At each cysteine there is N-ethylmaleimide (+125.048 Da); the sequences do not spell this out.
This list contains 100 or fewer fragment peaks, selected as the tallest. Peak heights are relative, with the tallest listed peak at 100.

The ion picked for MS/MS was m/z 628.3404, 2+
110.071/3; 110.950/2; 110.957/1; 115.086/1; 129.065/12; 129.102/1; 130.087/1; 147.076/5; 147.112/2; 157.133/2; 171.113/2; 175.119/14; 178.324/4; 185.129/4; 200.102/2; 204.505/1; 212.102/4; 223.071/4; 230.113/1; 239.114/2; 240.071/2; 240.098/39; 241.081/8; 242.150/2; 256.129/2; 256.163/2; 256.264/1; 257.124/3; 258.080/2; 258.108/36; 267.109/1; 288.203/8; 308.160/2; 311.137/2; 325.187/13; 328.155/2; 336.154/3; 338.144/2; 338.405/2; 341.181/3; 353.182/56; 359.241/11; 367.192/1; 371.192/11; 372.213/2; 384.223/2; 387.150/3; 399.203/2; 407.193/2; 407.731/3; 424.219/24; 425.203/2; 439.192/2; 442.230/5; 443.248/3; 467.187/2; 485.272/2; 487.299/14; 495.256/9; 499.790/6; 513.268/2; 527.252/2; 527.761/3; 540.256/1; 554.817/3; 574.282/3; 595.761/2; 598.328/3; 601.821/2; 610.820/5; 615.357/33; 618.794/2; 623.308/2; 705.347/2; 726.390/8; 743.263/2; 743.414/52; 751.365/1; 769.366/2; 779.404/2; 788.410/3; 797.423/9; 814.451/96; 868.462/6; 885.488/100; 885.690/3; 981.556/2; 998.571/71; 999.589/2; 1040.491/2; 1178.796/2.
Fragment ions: y1 at 175.119 | y2 at 288.203 | y3 at 359.241 | y4 at 487.299 | y5 at 615.357 | y6 at 743.414 | y6(2+) at 372.213 | y7 at 814.451 | y7(2+) at 407.731 | y8 at 885.488 | y8(2+) at 443.248 | y9 at 998.571 | y9(2+) at 499.790 | b2 at 258.108 | b3 at 371.192 | b4 at 442.230 | b5 at 513.268 | y5-17 at 598.328 | y6-17 at 726.390 | y7-17 at 797.423 | y8-17 at 868.462 | y9-17 at 981.556 | b2-18 at 240.098 | b2-17 at 241.081 | b3-18 at 353.182 | b4-18 at 424.219 | b4-17 at 425.203 | b5-18 at 495.256 | b6-18 at 623.308 | b7-18 at 751.365 | a2 at 230.113 | a5 at 485.272 | internal LA-28 at 157.133 | internal LA at 185.129 | internal AQ at 200.102 | internal QL at 242.150 | internal LAA at 256.163 | internal QQ at 257.124 | internal QLAA at 384.223
Putative IDs:
1) EQLAAQQQALR 99%
Modifications: none; Formula: C52H90N18O18; Calculated monoisotopic mass: 1254.6680 Da; Explained intensity: 83%; Neutral mass: 1254.666 Da

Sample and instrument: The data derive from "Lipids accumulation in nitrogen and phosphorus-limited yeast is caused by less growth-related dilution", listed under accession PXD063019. Species listed for the study: Yarrowia lipolytica and Rhodotorula toruloides. The sample: strain: IFO0880; material: cells; method: label-free data-dependent acquisition, Orbitrap Fusion Lumos. Digestion enzyme: trypsin. Precursors were fragmented using HCD.